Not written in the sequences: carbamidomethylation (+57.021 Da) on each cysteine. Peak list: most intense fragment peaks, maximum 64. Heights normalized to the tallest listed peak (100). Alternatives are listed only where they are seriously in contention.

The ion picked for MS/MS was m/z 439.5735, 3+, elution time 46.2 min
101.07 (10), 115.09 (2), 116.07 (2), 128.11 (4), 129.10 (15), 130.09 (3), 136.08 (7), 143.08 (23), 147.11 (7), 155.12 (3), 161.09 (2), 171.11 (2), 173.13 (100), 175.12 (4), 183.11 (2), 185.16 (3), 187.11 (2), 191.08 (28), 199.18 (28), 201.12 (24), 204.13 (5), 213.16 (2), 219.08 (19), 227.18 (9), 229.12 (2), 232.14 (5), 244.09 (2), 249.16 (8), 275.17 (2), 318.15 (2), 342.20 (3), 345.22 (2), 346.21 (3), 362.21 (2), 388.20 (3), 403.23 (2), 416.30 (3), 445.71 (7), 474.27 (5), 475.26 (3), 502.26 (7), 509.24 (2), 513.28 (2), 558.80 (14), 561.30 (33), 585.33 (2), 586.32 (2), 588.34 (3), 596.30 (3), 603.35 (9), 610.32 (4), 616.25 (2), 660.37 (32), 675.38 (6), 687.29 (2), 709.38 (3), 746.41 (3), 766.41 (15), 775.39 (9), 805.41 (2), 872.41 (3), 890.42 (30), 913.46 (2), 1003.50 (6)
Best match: TVLLDGDKEAAGK [very high]
Mods: none
Formula: C56H97N15O21
Theoretical neutral mass: 1315.6983 Da
Share of listed intensity explained: 59%
Bonds covered: 9 of 12
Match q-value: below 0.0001
Identified fragments:
115.09,internal AA-CO
129.10,y1-H2O
130.09,y1-NH3
143.08,internal AA
147.11,y1
173.13,a2
183.11,b2-H2O
185.16,internal VL-CO
187.11,y2-NH3
199.18,internal LL-CO
201.12,b2
204.13,y2
213.16,internal VL
227.18,internal LL
229.12,internal LD
275.17,y3
342.20,internal LLD
346.21,y4
388.20,y8^2
445.71,y9^2
502.26,y10^2
558.80,y11^2
585.33,y6-H2O
586.32,y6-NH3
603.35,y6
775.39,y8
872.41,y9-H2O
890.42,y9
1003.50,y10
Looks chimeric with: SMVSAVER, 2+, precursor 439.72. Ions: y1 175.12, b2 219.08, b3 318.15, y3 403.23, y4 474.27, y5 561.30, y6 660.37

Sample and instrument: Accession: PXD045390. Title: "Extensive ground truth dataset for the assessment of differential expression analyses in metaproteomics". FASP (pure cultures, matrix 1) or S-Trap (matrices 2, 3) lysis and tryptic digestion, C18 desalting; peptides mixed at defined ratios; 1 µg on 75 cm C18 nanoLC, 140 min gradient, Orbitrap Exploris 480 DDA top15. Proteins were cut into peptides with trypsin. MS2 spectra: HCD, acquired on Orbitrap Exploris 480.